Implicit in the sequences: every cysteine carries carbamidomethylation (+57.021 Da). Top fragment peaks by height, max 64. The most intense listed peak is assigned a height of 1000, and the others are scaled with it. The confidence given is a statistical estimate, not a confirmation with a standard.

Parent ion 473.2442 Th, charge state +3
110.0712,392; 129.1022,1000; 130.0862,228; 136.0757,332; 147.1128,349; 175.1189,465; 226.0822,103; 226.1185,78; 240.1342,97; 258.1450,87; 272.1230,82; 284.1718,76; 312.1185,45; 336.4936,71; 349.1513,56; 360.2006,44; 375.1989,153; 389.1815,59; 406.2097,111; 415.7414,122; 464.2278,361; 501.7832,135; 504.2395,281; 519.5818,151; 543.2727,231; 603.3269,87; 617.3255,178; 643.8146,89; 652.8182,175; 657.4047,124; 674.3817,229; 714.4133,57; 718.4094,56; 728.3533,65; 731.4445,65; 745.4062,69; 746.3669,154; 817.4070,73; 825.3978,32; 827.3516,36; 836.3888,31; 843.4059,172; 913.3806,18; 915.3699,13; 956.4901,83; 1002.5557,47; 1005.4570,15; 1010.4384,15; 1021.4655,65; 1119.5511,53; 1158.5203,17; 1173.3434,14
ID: IGQYLSSNRDHK (prob. 99%)
Elemental formula: C60H96N20O20 | Theoretical neutral mass: 1416.7110 Da | Precursor mass error: -0.1 ppm | Explained intensity: 43% | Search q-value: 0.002 | Protein match: Neurofibromin (NF1, P21359) | Species: Homo sapiens | Residues the ladder does not order: G2-Q3, S6-D10
Labelled peaks:
110.0712,imm. H
129.1022,y1-18
130.0862,y1-17
136.0757,imm. Y
147.1128,y1
284.1718,y2
349.1513,internal GQY
643.8146,y11-18^2+
652.8182,y11^2+
825.3978,y7-18
843.4059,y7
956.4901,y8
1119.5511,y9

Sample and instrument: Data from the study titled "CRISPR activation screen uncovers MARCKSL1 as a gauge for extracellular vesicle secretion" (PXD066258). The sample comes from Homo sapiens. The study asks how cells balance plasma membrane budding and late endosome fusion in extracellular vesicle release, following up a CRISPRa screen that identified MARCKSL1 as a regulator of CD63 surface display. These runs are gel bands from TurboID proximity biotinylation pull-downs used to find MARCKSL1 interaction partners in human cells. Protease used: trypsin. The peptide ions were fragmented by HCD.